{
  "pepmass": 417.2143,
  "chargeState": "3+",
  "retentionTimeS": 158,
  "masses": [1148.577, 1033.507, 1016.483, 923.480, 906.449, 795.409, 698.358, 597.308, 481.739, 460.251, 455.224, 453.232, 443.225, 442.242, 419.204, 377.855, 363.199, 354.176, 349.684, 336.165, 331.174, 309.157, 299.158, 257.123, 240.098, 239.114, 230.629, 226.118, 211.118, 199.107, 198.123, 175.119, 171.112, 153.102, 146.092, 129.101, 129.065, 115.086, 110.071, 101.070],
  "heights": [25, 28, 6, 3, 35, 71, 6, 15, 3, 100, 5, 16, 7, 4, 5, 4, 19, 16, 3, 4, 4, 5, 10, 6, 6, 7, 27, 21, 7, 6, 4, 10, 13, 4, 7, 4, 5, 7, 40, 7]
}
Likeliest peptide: TPQQPTHPSTR
Match confidence: 99%
Other candidates: none found
PTMs: none; Elemental formula: C52H84N18O18; Calculated monoisotopic mass: 1248.6211 Da; Mass error: -0.0 ppm; Share of listed intensity explained: 90%
Assigned peaks: y4 at 460.251; y7 at 795.409; H immonium at 110.071; y8-NH3 at 906.449; y9-H2O at 1033.507; y4++ at 230.629; y10 at 1148.577; int PQ at 226.118; y3 at 363.199; y8-H2O++ at 453.232; int PQQ at 354.176; y5 at 597.308; a2 at 171.112; y5++ at 299.158; y1 at 175.119; Q immonium at 101.070; int TH at 239.114; y4-NH3 at 443.225; int TH-CO at 211.118; y6 at 698.358; b2 at 199.107; int QQ at 257.123; b3-H2O at 309.157; b4 at 455.224; int PQ-CO at 198.123; int PTH at 336.165; y4-H2O at 442.242; y6++ at 349.684

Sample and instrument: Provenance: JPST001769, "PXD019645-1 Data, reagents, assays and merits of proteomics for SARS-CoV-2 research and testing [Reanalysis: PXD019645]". The peptides come from proteins digested with trypsin. MS/MS acquired on Orbitrap Fusion Lumos.